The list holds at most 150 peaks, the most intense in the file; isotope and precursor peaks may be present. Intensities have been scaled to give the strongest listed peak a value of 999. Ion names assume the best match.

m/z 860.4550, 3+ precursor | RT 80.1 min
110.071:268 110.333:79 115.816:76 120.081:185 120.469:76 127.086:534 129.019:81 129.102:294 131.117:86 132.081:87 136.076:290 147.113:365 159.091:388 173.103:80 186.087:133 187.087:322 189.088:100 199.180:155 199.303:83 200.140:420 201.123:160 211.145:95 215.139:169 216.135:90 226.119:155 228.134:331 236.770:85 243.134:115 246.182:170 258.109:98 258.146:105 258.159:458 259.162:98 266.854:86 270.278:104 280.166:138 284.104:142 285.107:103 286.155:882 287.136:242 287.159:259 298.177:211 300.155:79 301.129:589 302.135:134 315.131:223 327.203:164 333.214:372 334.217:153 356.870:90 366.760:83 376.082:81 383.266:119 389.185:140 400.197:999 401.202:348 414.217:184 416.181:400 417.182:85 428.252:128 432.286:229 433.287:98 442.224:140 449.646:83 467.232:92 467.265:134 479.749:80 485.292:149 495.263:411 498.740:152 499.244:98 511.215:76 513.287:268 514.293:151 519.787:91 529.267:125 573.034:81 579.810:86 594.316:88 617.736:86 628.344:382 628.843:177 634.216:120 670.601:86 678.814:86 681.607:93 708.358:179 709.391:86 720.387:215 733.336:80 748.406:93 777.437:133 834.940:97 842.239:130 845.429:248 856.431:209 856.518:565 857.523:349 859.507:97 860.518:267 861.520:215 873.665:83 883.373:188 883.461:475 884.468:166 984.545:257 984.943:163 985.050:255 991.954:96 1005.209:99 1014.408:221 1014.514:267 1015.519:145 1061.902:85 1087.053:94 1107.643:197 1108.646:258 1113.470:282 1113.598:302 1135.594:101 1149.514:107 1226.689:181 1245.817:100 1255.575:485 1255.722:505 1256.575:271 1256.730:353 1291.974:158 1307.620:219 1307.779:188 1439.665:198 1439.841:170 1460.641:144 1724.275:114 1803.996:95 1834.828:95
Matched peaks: [(110.071, "imm(H)"), (129.102, "y1-H2O"), (147.113, "y1"), (159.091, "imm(W)"), (228.134, "internal-LGG"), (246.182, "y2"), (258.146, "internal-VTG"), (258.159, "a2"), (259.162, "a2 isotope"), (286.155, "b2"), (287.136, "internal-TGQ"), (287.159, "b2 isotope"), (315.131, "internal-GQE"), (327.203, "internal-NLV"), (333.214, "y3"), (334.217, "y3 isotope"), (389.185, "internal-MSLG"), (400.197, "b3"), (401.202, "b3 isotope"), (414.217, "internal-WNL"), (416.181, "internal-TGQE"), (417.182, "internal-TGQE isotope"), (428.252, "internal-NLVT"), (432.286, "y4"), (433.287, "y4 isotope"), (513.287, "b4"), (514.293, "b4 isotope")]
Top hit: VWNLVTGQEIMSLGGHPNNVVSVK via the M+1 peak
Estimated confidence: 0.90
Chemical formula: C114H184N32O34S
Protein match: Kinesin-like protein KIF21A (KIF21A, Q7Z4S6)
Protein's organism: Homo sapiens
Precursor neutral mass: 2578.343 Da (M+1 peak)
Order not fixed by the main ion series: V1-W2, V5-V20

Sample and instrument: Origin (species): Homo sapiens. Recorded for this sample: clinical group: histologically normal; time: adult; material: adrenal gland; extract: SDS-PAGE gel protein fractionation; method: gel fractionation, LTQ Orbitrap Elite; fraction: 05. The protease here was trypsin. Spectra were acquired by HCD fragmentation.